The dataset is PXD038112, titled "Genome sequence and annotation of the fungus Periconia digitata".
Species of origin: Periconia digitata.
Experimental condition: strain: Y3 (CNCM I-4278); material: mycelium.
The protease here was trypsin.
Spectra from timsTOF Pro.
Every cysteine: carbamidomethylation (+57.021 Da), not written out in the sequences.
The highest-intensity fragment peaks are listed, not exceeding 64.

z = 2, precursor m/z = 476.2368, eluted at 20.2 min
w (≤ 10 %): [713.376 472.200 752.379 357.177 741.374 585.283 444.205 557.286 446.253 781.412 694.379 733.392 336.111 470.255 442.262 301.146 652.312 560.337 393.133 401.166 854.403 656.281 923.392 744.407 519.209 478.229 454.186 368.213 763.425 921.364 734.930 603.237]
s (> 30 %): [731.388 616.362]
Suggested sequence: GYDGIDAIK
Match probability: 90%
Chemical formula: C42H66N10O15
Calculated monoisotopic mass: 950.4709 Da
Precursor error: -12.5 ppm
Matched intensity: 73%
Cleavages seen: 4 of 8
Protein match: Eukaryotic translation initiation factor 2 subunit alpha (PDIGIT_LOCUS4385, A0A9W4XSN6)
Organism: Periconia digitata
Peptide ends: one end was not made by the enzyme
Order not shown by the fragments: G1-Y2, D6-K9
Labelled peaks: 357.177 is GIDA internal, 393.133 is b4, 401.166 is DGID internal, 446.253 is y4, 603.237 is b6-18, 616.362 is y6, 713.376 is y7-18, 731.388 is y7